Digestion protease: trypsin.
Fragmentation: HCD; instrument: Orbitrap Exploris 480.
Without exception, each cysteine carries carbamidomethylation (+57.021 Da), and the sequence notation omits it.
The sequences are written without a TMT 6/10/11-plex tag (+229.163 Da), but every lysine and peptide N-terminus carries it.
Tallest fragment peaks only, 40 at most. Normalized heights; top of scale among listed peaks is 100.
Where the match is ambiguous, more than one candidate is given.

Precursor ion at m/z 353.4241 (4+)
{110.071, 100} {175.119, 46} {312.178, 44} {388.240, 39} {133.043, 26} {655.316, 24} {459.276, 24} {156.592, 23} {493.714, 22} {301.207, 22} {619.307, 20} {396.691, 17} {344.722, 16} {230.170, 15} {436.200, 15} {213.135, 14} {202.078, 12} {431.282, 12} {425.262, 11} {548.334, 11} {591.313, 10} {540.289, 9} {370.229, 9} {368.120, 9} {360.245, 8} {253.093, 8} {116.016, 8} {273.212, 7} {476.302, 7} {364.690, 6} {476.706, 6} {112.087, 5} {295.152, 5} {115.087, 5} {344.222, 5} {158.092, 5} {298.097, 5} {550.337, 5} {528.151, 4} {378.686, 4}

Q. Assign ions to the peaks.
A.
- immonium H, 110.071
- immonium R-NH3, 112.087
- immonium C(cam), 133.043
- y2 2+, 156.592
- y1-NH3, 158.092
- y1, 175.119
- y3 2+, 213.135
- tag ion, 230.170
- internal HD, 253.093
- a1, 273.212
- y2-NH3, 295.152
- internal CH, 298.097
- b1, 301.207
- y2, 312.178
- a2, 360.245
- internal HDD, 368.120
- b2-H2O, 370.229
- b5 2+, 378.686
- b2, 388.240
- y6 2+, 396.691
- y3, 425.262
- a3, 431.282
- b6 2+, 436.200
- b3, 459.276
- y7 2+, 476.706
- b7 2+, 493.714
- internal CHDD, 528.151
- y4, 540.289
- a4, 591.313
- b4, 619.307
- y5, 655.316

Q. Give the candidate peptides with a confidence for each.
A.
* ASACHDDIHR (confidence 99%)

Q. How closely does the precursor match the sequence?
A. Calculated m/z: 353.4241; error: 0.0 ppm.

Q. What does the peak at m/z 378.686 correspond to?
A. For m/z 378.686, the assignment is b5 2+: the first 5 residues (ASACH), charge 2+.

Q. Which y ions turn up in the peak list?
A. y1, y2, y3, y4, y5, y6 and y7.

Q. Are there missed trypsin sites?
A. None were missed.